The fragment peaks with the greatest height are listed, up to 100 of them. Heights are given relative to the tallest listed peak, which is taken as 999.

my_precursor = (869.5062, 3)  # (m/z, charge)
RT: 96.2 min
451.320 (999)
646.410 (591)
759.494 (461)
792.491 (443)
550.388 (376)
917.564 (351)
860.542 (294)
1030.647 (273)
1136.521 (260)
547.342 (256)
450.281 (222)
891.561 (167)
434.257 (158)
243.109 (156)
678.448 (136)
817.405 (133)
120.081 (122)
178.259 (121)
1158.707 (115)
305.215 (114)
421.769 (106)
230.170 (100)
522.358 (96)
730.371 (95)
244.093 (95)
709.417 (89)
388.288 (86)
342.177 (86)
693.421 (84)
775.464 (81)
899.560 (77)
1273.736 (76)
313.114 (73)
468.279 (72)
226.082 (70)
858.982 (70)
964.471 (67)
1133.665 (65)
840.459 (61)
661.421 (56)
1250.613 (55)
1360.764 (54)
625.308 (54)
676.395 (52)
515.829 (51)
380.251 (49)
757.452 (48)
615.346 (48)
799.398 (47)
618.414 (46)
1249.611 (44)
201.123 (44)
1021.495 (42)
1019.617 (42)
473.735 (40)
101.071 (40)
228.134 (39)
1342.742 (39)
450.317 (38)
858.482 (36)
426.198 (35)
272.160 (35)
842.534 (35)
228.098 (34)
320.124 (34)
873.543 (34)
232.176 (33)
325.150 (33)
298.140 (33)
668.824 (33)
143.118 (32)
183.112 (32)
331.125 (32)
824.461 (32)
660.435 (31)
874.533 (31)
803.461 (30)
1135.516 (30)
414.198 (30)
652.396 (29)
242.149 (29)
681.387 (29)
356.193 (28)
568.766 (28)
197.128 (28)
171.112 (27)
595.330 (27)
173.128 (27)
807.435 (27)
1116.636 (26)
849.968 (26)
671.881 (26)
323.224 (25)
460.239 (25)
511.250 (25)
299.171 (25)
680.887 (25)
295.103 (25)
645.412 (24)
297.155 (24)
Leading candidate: [TMTpro]-ELVLTGLQDSLNQVNQVK[TMTpro]
Conf.: 0.99
Mods: a TMTpro tag on the N-terminus and a TMTpro tag on K18 | Chemical formula: C102[13C]14H198N26[15N]4O36 | Theoretical neutral mass: 2605.4936 Da | Mass error: +1.2 ppm | Matched intensity: 66% | Protein's organism: Mus musculus | Precursor neutral mass: 2605.497 Da | Stretches of unproven order: none
Explained peaks:
- y1, 451.32
- b3, 646.41
- b4, 759.49
- y4, 792.49
- y2, 550.39
- b6, 917.56
- b5, 860.54
- b7, 1030.65
- b2, 547.34
- y5, 891.56
- b1, 434.26
- NQ internal, 243.11
- y3, 678.45
- b8, 1158.71
- cleaved tag, 305.22
- QD internal, 244.09
- NQV internal, 342.18
- y4-NH3, 775.46
- b6-H2O, 899.56
- b9, 1273.74
- QDS-H2O internal, 313.11
- y7, 1133.67
- y3-NH3, 661.42
- b10, 1360.76
- a3, 618.41
- SL internal, 201.12
- y6, 1019.62
- Q immonium, 101.07
- LN internal, 228.13
- LTG internal, 272.16
- b5-H2O, 842.53
- GL-CO internal, 143.12
- SL-H2O internal, 183.11
- QDS internal, 331.13
- y3-H2O, 660.44
- y5-NH3, 874.53
- GLQD internal, 414.20
- LQ internal, 242.15
- LNQ internal, 356.19
- GL internal, 171.11
- SL-CO internal, 173.13
- y7-NH3, 1116.64
- GLQ internal, 299.17
Likely co-fragmented peptide: [TMTpro]-YFDSFGDLSSASAIM[Oxidation]GNAK[TMTpro]/3 at m/z 869.11, with y2 522.36, b2 615.35, y4 693.42, b3 730.37, b4 817.41, y5 840.46, b5 964.47, b6 1021.50, b7 1136.52, b8 1249.61

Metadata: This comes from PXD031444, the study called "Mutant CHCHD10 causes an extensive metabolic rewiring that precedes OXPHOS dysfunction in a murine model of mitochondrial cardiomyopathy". This one is from Mus musculus. Recorded for this sample: material: heart. Enzyme: trypsin. Spectra were recorded on Orbitrap Fusion Lumos using HCD fragmentation.